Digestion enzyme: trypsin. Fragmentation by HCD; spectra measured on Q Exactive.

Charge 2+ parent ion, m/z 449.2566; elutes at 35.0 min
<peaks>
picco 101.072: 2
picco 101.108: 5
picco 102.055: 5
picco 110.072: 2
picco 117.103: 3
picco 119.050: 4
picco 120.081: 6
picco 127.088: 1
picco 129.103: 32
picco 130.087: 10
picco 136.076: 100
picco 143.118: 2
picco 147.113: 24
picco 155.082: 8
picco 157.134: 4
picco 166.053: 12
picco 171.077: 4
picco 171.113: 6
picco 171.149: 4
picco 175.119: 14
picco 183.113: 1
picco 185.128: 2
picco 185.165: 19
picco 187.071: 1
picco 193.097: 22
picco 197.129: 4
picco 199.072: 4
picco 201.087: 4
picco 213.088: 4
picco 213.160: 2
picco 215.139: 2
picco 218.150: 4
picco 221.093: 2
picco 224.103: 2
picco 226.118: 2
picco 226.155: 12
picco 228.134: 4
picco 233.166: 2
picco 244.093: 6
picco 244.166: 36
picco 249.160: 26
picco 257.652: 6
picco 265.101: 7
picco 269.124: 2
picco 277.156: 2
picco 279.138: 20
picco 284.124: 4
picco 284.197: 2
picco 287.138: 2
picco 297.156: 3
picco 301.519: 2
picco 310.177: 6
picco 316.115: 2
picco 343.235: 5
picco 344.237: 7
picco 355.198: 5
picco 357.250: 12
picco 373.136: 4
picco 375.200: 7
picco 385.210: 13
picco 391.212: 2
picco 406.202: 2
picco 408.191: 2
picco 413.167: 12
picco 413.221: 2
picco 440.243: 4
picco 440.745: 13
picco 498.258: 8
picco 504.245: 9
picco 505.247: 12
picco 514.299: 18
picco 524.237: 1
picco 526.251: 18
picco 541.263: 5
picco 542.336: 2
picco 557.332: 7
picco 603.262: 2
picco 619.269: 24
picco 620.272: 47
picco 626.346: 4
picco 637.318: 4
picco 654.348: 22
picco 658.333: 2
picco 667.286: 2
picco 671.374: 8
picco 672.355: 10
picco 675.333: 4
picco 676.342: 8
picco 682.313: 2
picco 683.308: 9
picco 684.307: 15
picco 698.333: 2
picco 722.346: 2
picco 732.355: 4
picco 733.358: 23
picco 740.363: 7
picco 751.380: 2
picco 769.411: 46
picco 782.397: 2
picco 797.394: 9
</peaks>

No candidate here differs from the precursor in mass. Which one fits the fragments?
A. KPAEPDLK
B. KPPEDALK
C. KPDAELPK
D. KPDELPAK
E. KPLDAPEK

C
Matched b and y ions: 5 for A, 5 for B, 10 for C, 7 for D and 5 for E.

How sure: 0.99
Marked peaks: 147.113 (y1); 244.166 (y2); 357.250 (y3); 557.332 (y5); 672.355 (y6); 769.411 (y7); 385.210 (y7²⁺); 226.155 (b2); 541.263 (b5); 654.348 (b6); 129.103 (y1-H2O); 130.087 (y1-NH3); 524.237 (b5-NH3); 637.318 (b6-NH3); 101.108 (a1); 440.745 (precursor-NH3²⁺); 284.124 (internal PDA); 316.115 (internal DAE); 413.167 (internal PDAE); 526.251 (internal PDAEL); 102.055 (imm. E)